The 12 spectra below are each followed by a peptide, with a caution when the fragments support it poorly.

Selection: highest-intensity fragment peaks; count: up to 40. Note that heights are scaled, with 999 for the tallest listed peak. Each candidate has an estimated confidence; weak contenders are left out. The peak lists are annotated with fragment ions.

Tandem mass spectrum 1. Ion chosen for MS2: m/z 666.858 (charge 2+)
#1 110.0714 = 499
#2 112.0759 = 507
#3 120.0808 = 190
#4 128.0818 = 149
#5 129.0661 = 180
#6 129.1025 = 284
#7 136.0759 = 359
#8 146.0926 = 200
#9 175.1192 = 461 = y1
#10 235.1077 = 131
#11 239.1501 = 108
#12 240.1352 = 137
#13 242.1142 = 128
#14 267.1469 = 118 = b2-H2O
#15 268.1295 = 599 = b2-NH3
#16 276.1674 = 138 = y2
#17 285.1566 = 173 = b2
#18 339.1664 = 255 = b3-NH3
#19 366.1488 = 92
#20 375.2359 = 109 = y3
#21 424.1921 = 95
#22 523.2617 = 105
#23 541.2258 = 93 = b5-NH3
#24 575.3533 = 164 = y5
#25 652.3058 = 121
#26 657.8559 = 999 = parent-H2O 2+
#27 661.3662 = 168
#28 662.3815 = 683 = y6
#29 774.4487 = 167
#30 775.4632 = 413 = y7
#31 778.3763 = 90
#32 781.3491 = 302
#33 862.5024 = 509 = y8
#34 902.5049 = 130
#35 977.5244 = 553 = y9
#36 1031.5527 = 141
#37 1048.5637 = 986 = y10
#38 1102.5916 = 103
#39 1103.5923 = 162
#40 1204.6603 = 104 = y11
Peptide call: QK(+27.99)ADSLSSLVTR
Match probability: 0.90
Chemical formula: C55H97N17O21
Bond coverage: 10 of 11
Protein's organism: Homo sapiens

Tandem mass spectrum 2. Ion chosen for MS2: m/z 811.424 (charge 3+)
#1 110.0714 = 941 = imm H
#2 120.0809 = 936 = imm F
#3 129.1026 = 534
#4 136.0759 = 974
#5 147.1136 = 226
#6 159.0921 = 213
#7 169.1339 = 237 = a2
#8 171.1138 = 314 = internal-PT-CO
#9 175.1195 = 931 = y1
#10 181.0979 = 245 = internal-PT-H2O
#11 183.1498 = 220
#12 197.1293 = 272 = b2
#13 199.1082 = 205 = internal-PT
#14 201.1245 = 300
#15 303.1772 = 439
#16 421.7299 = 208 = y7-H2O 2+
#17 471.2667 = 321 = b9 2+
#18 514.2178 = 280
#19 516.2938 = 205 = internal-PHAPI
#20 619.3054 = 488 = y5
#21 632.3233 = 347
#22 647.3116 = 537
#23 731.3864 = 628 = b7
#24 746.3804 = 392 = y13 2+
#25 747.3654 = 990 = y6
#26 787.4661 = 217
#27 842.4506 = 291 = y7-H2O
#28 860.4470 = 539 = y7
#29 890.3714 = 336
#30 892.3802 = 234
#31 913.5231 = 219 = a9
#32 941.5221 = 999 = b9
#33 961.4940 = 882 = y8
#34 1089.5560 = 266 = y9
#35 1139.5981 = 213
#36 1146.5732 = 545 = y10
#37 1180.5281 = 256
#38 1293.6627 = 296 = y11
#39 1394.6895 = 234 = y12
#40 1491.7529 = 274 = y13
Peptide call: VPTQPHAPIPTFGQTIQTT(+27.99)VDR
Match probability: 0.45
Could also be: VPTQPHAPIPTFGQTIQT(+27.99)TVDR - 0.45
Protein's organism: Homo sapiens

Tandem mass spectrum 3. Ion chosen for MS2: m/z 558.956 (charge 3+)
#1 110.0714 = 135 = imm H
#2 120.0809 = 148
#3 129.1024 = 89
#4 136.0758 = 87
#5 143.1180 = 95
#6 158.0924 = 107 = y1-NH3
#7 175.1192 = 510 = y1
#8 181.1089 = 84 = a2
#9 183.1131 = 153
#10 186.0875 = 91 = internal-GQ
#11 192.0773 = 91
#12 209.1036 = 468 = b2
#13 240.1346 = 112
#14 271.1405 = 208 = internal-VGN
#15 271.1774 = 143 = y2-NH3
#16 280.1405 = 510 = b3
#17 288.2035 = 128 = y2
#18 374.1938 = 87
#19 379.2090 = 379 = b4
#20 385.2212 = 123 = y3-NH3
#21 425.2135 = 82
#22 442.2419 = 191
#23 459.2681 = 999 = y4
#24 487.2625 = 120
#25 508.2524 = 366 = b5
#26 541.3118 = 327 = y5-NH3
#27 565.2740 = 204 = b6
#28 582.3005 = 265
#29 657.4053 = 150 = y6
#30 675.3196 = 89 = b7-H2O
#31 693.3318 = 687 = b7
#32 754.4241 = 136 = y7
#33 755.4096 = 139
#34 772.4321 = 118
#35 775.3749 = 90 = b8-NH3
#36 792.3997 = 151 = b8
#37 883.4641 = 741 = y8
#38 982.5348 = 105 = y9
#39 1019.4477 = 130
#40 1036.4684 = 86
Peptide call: AHAVEGQVED(-18.01)VVGNLR
Match probability: 0.60
Could also be: AHAVEGQVE(-18.01)DVVGNLR - 0.30
Protein's organism: Homo sapiens

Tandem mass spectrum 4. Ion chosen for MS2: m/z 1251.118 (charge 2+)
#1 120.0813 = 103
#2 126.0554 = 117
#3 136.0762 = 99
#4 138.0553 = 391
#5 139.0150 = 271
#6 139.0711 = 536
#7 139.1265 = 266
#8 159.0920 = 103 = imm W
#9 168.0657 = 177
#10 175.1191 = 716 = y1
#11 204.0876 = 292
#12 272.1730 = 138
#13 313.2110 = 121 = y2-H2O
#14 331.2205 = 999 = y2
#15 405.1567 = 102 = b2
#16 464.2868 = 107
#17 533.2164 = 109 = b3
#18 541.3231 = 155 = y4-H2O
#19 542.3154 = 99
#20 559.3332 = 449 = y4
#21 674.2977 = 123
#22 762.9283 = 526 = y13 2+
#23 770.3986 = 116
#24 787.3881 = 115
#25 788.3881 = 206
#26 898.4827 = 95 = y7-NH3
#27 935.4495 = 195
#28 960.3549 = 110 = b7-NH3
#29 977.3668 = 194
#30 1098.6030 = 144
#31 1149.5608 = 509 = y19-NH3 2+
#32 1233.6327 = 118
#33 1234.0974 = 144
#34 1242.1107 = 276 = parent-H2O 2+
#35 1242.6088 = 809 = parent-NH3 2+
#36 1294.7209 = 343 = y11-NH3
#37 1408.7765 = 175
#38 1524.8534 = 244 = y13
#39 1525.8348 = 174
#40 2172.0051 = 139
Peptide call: WW(+31.99)QSQNDVNPVSLQLDLDRR
Match probability: 0.20
Could also be: W(+31.99)WQSQNDVNPVSLQLDLDRR - 0.20

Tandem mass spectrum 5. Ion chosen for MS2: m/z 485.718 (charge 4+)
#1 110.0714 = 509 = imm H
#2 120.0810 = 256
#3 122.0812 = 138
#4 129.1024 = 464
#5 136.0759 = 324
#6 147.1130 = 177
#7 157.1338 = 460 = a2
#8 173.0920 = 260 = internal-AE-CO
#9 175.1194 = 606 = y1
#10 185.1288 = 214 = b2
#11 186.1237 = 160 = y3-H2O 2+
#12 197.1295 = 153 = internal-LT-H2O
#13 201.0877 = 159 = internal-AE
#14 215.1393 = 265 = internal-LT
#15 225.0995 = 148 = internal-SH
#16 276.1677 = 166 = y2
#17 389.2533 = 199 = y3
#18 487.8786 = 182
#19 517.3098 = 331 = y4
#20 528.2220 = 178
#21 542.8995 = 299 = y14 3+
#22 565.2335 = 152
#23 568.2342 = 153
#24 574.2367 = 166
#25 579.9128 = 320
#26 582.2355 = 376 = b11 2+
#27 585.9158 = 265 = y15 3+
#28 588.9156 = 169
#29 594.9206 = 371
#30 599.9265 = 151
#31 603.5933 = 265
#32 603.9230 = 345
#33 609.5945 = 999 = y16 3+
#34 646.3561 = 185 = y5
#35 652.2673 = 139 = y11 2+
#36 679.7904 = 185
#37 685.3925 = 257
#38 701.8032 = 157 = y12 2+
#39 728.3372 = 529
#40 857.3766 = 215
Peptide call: LAESHVESASNMEQLTR plus a calcium ion in place of two protons (+37.947 Da), site not determined
Match probability: 0.90
Protein's organism: Homo sapiens

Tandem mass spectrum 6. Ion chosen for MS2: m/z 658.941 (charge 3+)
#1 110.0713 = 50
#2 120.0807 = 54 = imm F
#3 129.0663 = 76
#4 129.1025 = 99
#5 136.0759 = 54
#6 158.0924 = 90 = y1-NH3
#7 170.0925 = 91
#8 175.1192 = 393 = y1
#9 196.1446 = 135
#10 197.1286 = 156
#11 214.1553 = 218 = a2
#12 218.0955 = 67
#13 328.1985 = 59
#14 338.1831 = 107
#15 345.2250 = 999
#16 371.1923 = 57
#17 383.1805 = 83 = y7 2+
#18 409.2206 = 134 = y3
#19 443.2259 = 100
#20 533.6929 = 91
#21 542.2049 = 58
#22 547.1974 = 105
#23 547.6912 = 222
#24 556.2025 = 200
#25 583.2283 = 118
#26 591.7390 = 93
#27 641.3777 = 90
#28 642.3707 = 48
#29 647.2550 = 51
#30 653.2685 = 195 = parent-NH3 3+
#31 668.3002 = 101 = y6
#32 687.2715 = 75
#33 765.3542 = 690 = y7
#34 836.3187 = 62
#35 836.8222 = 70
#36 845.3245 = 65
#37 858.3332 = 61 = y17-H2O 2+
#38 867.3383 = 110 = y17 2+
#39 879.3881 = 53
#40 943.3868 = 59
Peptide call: QISGTDGEGNNVPSGDFSR + a calcium ion in place of two protons (+37.947 Da) (site open)
Match probability: 0.40

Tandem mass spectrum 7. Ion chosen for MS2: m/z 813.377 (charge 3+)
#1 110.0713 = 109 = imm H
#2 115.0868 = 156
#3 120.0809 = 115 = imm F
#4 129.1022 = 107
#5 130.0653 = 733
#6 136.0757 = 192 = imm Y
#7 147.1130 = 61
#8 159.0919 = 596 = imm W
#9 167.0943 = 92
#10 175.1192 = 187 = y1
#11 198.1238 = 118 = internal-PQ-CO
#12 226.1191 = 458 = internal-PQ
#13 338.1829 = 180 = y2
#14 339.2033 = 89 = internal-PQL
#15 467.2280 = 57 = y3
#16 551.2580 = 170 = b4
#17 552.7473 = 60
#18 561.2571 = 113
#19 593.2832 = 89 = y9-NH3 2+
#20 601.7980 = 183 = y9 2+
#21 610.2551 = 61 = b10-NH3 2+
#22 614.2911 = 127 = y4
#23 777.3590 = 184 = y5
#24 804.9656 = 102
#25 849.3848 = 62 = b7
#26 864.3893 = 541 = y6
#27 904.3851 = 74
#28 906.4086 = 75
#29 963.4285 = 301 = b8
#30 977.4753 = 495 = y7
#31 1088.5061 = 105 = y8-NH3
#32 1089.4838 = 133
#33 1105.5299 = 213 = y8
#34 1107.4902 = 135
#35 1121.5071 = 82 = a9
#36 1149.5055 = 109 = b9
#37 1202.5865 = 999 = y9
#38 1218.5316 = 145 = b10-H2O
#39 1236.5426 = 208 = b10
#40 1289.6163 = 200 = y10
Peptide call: LNEH(+57.02)PSNNWSPQLSYFEYR
Match probability: 0.70
Could also be: LNE(+57.02)HPSNNWSPQLSYFEYR - 0.05

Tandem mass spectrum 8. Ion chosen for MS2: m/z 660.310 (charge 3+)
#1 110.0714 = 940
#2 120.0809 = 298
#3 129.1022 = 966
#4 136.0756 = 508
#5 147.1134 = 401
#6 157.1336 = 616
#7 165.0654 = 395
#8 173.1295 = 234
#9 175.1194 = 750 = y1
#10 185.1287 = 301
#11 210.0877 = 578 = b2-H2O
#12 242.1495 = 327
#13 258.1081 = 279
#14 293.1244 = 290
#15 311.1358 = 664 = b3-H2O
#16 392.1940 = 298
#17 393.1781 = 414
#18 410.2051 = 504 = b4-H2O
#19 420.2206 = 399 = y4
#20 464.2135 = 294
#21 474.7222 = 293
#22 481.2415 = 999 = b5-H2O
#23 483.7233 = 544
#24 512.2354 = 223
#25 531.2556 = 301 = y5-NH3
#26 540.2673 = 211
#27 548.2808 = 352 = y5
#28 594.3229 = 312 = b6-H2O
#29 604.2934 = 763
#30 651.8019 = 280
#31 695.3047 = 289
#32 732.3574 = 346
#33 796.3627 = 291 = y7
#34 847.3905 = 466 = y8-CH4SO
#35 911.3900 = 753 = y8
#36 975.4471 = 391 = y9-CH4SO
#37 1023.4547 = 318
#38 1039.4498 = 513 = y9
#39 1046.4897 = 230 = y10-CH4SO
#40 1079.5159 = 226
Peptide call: (+42.01)-QGTVALQEAQDTM(+15.99)QGTSR
Match probability: 0.40

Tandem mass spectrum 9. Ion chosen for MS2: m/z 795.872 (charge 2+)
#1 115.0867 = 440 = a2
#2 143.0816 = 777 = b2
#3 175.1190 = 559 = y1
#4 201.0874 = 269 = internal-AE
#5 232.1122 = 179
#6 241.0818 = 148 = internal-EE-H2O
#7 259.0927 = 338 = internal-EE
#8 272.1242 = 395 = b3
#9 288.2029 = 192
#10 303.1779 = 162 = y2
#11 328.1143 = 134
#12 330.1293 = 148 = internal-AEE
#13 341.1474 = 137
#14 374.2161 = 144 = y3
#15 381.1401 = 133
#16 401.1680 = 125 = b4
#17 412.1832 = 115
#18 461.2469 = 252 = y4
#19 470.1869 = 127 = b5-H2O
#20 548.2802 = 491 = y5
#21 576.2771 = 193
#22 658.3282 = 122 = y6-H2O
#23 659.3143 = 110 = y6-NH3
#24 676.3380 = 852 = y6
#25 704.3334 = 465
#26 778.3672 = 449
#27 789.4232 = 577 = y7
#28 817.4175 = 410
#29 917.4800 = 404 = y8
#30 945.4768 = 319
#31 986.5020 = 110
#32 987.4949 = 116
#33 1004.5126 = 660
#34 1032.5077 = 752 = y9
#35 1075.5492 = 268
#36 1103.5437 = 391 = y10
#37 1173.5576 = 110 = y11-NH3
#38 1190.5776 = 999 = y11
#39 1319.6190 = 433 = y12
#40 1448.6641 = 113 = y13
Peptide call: AAEESAS(+27.99)QIQSSAQR
Match probability: 0.60
Could also be: AAEES(+27.99)ASQIQSSAQR - 0.20

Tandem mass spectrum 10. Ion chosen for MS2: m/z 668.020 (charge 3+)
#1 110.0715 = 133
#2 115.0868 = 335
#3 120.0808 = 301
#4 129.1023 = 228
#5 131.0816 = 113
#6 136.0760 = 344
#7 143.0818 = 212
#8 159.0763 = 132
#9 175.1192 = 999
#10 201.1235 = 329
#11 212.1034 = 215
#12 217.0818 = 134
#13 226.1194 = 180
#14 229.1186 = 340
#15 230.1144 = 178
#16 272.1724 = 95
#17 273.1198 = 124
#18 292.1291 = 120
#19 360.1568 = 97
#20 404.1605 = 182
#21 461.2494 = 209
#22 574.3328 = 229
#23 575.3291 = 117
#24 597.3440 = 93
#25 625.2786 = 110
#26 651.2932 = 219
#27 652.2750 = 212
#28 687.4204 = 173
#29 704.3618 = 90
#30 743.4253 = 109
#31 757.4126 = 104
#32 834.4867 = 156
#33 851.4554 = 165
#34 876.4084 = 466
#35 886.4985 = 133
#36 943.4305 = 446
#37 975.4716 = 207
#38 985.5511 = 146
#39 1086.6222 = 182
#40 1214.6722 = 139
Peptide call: no peptide assigned

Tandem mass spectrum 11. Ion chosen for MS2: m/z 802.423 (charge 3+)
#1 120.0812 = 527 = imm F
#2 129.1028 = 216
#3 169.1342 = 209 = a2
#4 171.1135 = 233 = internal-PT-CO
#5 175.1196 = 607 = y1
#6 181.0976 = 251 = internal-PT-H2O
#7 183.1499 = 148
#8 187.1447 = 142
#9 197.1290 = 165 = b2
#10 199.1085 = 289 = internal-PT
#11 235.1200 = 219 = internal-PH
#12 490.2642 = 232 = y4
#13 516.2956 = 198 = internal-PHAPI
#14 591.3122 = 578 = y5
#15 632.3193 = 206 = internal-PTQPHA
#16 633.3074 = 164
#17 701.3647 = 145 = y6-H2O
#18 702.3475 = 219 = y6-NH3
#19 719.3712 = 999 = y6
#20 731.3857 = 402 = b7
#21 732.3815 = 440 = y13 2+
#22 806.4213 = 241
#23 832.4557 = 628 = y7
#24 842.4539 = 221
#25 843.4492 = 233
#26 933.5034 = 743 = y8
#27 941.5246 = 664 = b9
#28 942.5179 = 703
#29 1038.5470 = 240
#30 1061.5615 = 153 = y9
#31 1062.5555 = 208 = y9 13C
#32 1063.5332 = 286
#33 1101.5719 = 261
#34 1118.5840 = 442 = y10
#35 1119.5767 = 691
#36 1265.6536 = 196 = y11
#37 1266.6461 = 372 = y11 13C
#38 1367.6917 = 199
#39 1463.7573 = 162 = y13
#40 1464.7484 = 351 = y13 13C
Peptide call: VPTQPHAPIPTFGQTIQTTVDR as its M+1 isotope
Match probability: 0.90
Chemical formula: C107H170N30O33
Bond coverage: 12 of 21
Protein's organism: Homo sapiens

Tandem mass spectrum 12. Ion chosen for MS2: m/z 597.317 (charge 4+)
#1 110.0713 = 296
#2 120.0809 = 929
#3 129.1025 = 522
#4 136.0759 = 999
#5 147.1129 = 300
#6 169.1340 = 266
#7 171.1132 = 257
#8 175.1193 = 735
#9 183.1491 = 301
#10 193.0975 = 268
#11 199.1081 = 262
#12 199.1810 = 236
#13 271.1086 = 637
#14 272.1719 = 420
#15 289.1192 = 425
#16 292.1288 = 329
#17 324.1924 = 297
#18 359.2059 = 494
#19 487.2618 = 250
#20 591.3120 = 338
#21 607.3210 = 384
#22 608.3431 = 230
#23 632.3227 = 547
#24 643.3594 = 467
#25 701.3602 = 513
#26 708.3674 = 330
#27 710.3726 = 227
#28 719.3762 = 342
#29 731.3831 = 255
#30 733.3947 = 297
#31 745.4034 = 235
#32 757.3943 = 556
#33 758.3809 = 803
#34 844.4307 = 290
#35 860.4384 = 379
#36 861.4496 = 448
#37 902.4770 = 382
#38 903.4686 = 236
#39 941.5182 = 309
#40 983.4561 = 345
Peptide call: not identified

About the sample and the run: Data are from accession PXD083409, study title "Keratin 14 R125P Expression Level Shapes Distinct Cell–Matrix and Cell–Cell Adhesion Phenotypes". Sample origin: Homo sapiens. Proteins were subjected to digestion with trypsin. MS instrument: Q Exactive HF.